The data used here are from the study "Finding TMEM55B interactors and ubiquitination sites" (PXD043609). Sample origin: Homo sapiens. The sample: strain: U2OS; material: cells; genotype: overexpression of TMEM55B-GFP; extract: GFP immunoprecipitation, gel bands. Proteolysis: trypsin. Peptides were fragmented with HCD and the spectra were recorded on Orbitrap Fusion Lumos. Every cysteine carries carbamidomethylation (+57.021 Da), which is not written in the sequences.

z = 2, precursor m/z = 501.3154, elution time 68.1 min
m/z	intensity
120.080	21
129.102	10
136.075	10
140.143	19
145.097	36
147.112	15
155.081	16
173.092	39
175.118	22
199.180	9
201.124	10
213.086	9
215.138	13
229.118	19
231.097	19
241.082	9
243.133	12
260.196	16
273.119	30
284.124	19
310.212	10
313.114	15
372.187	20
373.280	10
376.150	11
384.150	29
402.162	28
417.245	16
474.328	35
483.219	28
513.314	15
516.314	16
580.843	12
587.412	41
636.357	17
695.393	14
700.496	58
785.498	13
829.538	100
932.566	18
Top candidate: ATELLTLLK
Conf.: 0.99
Calculated monoisotopic mass: 1000.6168 Da
Share of listed intensity explained: 52%
Bonds covered: 7 of 8
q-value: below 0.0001
Taxon: Homo sapiens
Assigned peaks:
120.080	21	unassigned
129.102	10	y1-H2O
136.075	10	unassigned
140.143	19	unassigned
145.097	36	a2
147.112	15	y1
155.081	16	b2-H2O
173.092	39	b2
175.118	22	unassigned
199.180	9	unassigned
201.124	10	unassigned
213.086	9	int(TE-H2O)
215.138	13	int(LT)
229.118	19	unassigned
231.097	19	int(TE)
241.082	9	unassigned
243.133	12	int(EL)
260.196	16	y2
273.119	30	unassigned
284.124	19	b3-H2O
310.212	10	unassigned
313.114	15	unassigned
372.187	20	unassigned
373.280	10	y3
376.150	11	unassigned
384.150	29	unassigned
402.162	28	unassigned
417.245	16	unassigned
474.328	35	y4
483.219	28	unassigned
513.314	15	unassigned
516.314	16	unassigned
580.843	12	unassigned
587.412	41	y5
636.357	17	unassigned
695.393	14	unassigned
700.496	58	y6
785.498	13	unassigned
829.538	100	y7
932.566	18	unassigned